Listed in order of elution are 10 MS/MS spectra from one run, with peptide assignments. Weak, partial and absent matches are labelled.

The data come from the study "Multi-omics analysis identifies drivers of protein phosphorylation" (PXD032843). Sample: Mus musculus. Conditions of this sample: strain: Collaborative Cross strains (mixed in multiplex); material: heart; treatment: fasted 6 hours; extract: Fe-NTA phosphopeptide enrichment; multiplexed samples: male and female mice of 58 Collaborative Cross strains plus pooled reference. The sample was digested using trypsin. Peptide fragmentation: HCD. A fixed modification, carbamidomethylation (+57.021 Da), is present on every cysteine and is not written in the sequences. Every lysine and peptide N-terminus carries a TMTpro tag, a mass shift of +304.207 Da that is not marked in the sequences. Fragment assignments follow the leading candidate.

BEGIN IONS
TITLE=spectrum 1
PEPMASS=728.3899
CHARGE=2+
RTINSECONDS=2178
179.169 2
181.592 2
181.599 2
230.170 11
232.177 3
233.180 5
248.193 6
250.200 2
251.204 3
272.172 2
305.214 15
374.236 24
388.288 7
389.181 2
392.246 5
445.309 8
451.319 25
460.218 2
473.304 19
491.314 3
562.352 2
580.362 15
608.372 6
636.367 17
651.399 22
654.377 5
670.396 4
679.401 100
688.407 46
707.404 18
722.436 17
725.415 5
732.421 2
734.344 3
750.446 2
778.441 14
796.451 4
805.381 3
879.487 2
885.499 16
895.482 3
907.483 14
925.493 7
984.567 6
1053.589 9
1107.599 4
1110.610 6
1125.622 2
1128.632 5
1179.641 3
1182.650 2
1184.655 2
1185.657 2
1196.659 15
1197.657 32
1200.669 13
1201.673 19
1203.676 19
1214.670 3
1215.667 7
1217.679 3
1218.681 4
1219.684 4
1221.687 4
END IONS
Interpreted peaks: 451.319 [y1 +K], 580.362 [y2 +E], 651.399 [y3 +A], 722.436 [y4 +A], 885.499 [y5 +Y], 984.567 [y6 +V], 734.344 [b3 +S(+79.97)VY], 805.381 [b4 +A], 562.352 [y2-H2O], 473.304 [b2-H3PO4], 636.367 [b3-H3PO4], 707.404 [b4-H3PO4], 778.441 [b5-H3PO4], 907.483 [b6-H3PO4], 679.401 [precursor-H3PO4++], 305.214 [intact tag]
Proposed peptide: S(+79.97)VYAAEK, very high, 99%

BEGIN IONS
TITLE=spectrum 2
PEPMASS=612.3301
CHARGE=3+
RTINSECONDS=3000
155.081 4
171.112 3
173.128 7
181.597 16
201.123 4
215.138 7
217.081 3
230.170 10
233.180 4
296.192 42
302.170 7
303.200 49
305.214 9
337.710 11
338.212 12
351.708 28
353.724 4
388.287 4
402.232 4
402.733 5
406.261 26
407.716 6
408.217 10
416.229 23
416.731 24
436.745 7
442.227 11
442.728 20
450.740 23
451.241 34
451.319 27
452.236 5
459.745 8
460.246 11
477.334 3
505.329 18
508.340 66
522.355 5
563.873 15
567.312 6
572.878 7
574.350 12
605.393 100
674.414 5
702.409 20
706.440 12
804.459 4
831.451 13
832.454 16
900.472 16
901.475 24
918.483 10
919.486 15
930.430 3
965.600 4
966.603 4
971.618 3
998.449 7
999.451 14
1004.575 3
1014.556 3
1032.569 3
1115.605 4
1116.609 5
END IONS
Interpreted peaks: 451.319 [y1 +K], 508.340 [y2 +G], 605.393 [y3 +P], 303.200 [y3++], 706.440 [y4 +T], 353.724 [y4++], 406.261 [b1 +T], 505.329 [b2 +V], 574.350 [b3-H3PO4], 702.409 [b4-H3PO4], 831.451 [b5-H3PO4], 918.483 [b6-H3PO4], 998.449 [b6-H2O], 477.334 [a2], 155.081 [int(PG)], 173.128 [int(SL-CO)], 201.123 [int(SL)], 215.138 [int(LT)], 217.081 [int(ES)], 302.170 [int(SLT)], 305.214 [intact tag]
Proposed peptide: TVS(+79.97)QESLTPGK, very high, 99%

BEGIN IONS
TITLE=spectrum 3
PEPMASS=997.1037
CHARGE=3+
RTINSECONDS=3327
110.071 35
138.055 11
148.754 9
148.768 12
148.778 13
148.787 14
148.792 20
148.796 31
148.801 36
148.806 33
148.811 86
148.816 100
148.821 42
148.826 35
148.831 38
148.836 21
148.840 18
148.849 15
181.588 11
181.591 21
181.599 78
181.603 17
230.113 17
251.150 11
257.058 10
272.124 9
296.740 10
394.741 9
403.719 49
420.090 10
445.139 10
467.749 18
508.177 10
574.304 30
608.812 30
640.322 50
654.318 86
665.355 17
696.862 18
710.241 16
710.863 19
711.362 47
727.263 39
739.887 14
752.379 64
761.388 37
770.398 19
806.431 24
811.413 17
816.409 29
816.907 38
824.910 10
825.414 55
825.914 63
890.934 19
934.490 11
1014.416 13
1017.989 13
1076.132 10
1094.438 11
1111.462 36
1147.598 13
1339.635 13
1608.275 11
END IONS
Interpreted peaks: 806.431 [b4], 403.719 [b4++], 934.490 [b5 +Q], 467.749 [b5++], 1147.598 [b7 +VN], 574.304 [b7++], 654.318 [b8++ +C], 710.863 [b9++ +L], 761.388 [b10++ +T], 825.414 [b11++ +Q], 890.934 [b12++ +M], 727.263 [y7-H3PO4], 1014.416 [y10-H3PO4], 1111.462 [y11-H3PO4], 752.379 [b10-H2O++], 816.409 [b11-H2O++], 816.907 [b11-NH3++], 272.124 [int(PSS)], 110.071 [H immonium], 825.914 [b11++ iso1]
Proposed peptide: RTEDQVNCLTQMPSSIHSDGES(+79.97)N, low, 40%; or RTEDQVNCLTQMPSSIHS(+79.97)DGESN, low, 40%; or RTEDQVNCLTQMPSS(+79.97)IHSDGESN, very low, 5%

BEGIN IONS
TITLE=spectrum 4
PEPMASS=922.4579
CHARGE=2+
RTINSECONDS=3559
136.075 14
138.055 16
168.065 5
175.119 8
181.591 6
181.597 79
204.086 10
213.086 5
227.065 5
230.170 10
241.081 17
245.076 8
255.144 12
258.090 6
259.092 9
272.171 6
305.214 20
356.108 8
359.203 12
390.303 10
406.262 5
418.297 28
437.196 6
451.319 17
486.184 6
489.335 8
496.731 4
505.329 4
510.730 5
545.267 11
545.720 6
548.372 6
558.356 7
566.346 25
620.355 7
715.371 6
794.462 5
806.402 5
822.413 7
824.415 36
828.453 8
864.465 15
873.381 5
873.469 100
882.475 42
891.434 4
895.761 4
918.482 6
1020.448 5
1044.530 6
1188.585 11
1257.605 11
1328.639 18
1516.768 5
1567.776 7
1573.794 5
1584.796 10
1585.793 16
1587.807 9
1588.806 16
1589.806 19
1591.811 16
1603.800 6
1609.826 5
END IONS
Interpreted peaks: 175.119 [y1 +R], 272.171 [y2 +P], 359.203 [y3 +S], 545.267 [y5 +GE], 715.371 [y7 +AV], 828.453 [y8 +L], 1044.530 [y10 +SE], 1188.585 [y12 +GS], 418.297 [b1 +L], 489.335 [b2 +A], 255.144 [y2-NH3], 1257.605 [y13-H3PO4], 1328.639 [y14-H3PO4], 558.356 [b3-H3PO4], 918.482 [b7-H3PO4], 390.303 [a1], 873.469 [precursor-H3PO4++], 305.214 [intact tag]
Proposed peptide: LAS(+79.97)GSSELAVGESPR, high, 95%

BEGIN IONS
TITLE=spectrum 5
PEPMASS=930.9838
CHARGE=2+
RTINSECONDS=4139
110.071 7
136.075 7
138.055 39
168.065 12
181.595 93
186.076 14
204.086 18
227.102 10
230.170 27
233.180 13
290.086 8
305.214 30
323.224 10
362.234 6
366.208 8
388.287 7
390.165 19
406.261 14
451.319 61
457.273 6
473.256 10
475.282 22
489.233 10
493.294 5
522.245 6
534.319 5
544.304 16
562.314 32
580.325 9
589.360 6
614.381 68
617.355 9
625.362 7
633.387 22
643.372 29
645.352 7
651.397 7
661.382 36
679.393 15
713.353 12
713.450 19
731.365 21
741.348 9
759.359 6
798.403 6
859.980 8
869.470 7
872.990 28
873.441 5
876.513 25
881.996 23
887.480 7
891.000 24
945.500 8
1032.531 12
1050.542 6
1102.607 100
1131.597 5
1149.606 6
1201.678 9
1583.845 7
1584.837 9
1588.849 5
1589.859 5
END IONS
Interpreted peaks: 451.319 [y1 +K], 614.381 [y2 +Y], 713.450 [y3 +V], 876.513 [y4 +Y], 1102.607 [y6 +PE], 1201.678 [y7 +V], 406.261 [b1 +T], 493.294 [b2 +S], 759.359 [b4 +S(+79.97)V], 475.282 [b2-H2O], 562.314 [b3-H3PO4], 661.382 [b4-H3PO4], 741.348 [b4-H2O], 887.480 [b6-H3PO4], 1050.542 [b7-H3PO4], 1149.606 [b8-H3PO4], 731.365 [a4], 881.996 [precursor-H3PO4++], 227.102 [int(PE)], 390.165 [int(PEY)], 489.233 [int(VPEY)], 136.075 [Y immonium], 305.214 [intact tag]
Proposed peptide: TSS(+79.97)VPEYVYK, high, 85%; or TS(+79.97)SVPEYVYK, very low, 15%

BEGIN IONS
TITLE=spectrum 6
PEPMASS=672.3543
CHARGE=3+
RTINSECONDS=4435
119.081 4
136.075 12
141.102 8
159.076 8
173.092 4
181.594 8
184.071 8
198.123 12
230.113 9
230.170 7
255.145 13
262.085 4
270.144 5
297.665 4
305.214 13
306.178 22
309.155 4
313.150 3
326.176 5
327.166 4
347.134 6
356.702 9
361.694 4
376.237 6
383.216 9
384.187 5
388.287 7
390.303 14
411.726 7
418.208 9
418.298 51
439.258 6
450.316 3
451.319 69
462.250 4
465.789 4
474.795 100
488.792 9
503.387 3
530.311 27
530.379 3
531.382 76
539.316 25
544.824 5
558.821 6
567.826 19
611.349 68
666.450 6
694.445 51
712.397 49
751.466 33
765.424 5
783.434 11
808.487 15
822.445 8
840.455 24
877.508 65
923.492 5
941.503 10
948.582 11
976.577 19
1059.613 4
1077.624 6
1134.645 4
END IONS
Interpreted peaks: 451.319 [y1 +K], 611.349 [y2 +C], 306.178 [y2++], 712.397 [y3 +T], 356.702 [y3++], 783.434 [y4 +A], 840.455 [y5 +G], 941.503 [y6 +T], 418.298 [b1 +I], 531.382 [b2 +I], 694.445 [b3 +Y], 751.466 [b4 +G], 808.487 [b5 +G], 297.665 [y2-NH3++], 765.424 [y4-H2O], 383.216 [y4-H2O++], 822.445 [y5-H2O], 411.726 [y5-H2O++], 923.492 [y6-H2O], 462.250 [y6-H2O++], 877.508 [b6-H3PO4], 976.577 [b7-H3PO4], 1077.624 [b8-H3PO4], 1134.645 [b9-H3PO4], 390.303 [a1], 503.387 [a2], 666.450 [a3], 159.076 [int(TG)], 173.092 [int(AT)], 230.113 [int(TGA)], 262.085 [int(TC)], 136.075 [Y immonium], 305.214 [intact tag]
Proposed peptide: IIYGGS(+79.97)VTGATCK, very high, 99%

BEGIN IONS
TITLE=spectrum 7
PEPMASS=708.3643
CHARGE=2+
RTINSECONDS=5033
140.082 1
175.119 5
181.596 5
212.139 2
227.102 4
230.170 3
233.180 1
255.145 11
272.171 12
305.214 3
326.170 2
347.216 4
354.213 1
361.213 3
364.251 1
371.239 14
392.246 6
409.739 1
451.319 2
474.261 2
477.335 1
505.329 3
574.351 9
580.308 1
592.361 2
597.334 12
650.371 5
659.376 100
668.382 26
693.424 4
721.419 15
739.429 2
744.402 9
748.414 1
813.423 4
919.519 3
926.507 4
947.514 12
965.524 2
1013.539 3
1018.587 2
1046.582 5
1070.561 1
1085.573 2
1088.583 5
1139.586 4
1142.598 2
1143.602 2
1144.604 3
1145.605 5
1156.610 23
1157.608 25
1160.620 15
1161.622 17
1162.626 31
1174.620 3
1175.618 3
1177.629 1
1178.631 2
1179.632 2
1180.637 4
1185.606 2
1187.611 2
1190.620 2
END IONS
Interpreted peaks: 175.119 [y1 +R], 272.171 [y2 +P], 371.239 [y3 +V], 597.334 [y5 +PE], 744.402 [y6 +F], 392.246 [b1 +S], 505.329 [b2 +I], 255.145 [y2-NH3], 354.213 [y3-NH3], 580.308 [y5-NH3], 813.423 [y7-H3PO4], 926.507 [y8-H3PO4], 574.351 [b3-H3PO4], 721.419 [b4-H3PO4], 947.514 [b6-H3PO4], 1046.582 [b7-H3PO4], 364.251 [a1], 477.335 [a2], 659.376 [precursor-H3PO4++], 227.102 [int(PE)], 326.170 [int(PEV)], 305.214 [intact tag]
Proposed peptide: SIS(+79.97)FPEVPR, very high, 99%

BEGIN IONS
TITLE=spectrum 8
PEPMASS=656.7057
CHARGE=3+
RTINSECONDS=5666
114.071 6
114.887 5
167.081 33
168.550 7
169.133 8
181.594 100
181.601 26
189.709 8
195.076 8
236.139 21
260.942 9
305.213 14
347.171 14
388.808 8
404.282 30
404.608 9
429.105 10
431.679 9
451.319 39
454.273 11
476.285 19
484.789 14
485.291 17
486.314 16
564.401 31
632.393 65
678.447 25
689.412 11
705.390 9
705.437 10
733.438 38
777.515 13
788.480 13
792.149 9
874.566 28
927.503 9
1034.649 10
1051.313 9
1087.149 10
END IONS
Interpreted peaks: 451.319 [y1 +K], 564.401 [y2 +L], 678.447 [y3 +N], 777.515 [y4 +V], 874.566 [y5 +P], 486.314 [y6++ +P], 404.282 [b1 +V], 632.393 [b3 +LD], 733.438 [b4 +T], 305.213 [intact tag]
Proposed peptide: VLDTPS(+79.97)PPVNLK, very high, 98%

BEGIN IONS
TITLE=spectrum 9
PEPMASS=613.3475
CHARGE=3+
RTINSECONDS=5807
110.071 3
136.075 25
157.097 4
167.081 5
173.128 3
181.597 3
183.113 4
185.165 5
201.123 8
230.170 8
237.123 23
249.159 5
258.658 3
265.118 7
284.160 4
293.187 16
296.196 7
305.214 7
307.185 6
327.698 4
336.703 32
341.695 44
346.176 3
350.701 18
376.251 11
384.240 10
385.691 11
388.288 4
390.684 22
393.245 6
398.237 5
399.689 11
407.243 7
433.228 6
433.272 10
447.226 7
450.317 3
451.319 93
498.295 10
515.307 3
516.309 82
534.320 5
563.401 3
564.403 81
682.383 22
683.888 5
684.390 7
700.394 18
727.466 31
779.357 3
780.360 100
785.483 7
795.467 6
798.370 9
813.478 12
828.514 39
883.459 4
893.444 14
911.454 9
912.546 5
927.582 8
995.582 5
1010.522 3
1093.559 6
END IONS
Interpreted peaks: 451.319 [y1 +K], 564.403 [y2 +L], 727.466 [y3 +Y], 828.514 [y4 +T], 927.582 [y5 +V], 376.251 [b1 +A], 433.272 [b2 +G], 798.370 [b5 +T(+79.97)PS], 911.454 [b6 +L], 1010.522 [b7 +V], 516.309 [b3-H3PO4], 700.394 [b5-H3PO4], 780.360 [b5-H2O], 813.478 [b6-H3PO4], 893.444 [b6-H2O], 912.546 [b7-H3PO4], 1093.559 [b8-H2O], 883.459 [a6], 173.128 [int(SL-CO)], 183.113 [int(SL-H2O)], 201.123 [int(SL)], 237.123 [int(TY-CO)], 265.118 [int(TY)], 498.295 [int(PSLVT)], 136.075 [Y immonium], 305.214 [intact tag]
Proposed peptide: AGT(+79.97)PSLVTYLK, very high, 99%

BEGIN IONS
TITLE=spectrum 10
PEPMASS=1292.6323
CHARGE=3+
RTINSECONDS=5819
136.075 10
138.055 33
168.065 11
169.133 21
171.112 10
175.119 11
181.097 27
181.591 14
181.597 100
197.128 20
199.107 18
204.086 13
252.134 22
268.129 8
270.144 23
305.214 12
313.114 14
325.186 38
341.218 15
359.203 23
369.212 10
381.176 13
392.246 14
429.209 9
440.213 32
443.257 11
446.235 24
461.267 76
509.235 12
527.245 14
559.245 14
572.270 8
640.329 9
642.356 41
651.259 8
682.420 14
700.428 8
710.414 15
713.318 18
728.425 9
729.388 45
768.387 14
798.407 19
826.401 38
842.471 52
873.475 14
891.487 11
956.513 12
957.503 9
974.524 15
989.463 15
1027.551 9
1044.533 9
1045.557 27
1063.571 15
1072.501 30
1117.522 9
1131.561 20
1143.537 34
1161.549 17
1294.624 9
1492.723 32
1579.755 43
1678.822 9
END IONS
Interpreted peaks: 175.119 [y1 +R], 359.203 [y3 +PS], 446.235 [y4 +S], 642.356 [y6 +PV], 729.388 [y7 +S], 842.471 [y8 +I], 957.503 [y9 +D], 1044.533 [y10 +S], 1131.561 [y11 +S], 1294.624 [y12 +Y], 1492.723 [y14 +PT], 1579.755 [y15 +S], 1678.822 [y16 +V], 392.246 [b1 +S], 559.245 [b2 +S(+79.97)], 713.318 [b4 +PG], 826.401 [b5 +L], 989.463 [b6 +Y], 1161.549 [b8 +TA], 429.209 [y4-NH3], 461.267 [b2-H3PO4], 728.425 [b5-H3PO4], 891.487 [b6-H3PO4], 1072.501 [b7-H2O], 1063.571 [b8-H3PO4], 1143.537 [b8-H2O], 798.407 [a5], 169.133 [int(PV-CO)], 171.112 [int(GL)], 181.097 [int(PT-H2O)], 197.128 [int(PV)], 199.107 [int(PT)], 252.134 [int(TAP-H2O)], 270.144 [int(TAP)], 325.186 [int(PVQ)], 369.212 [int(TAPV)], 440.213 [int(PVQD)], 527.245 [int(PVQDS)], 640.329 [int(PVQDSL)], 651.259 [int(PTYSSD)], 136.075 [Y immonium], 305.214 [intact tag]
Proposed peptide: SS(+79.97)PGLYTAPVQDSLQPTAVSPTYSSDISPVSPSR, very high, 99%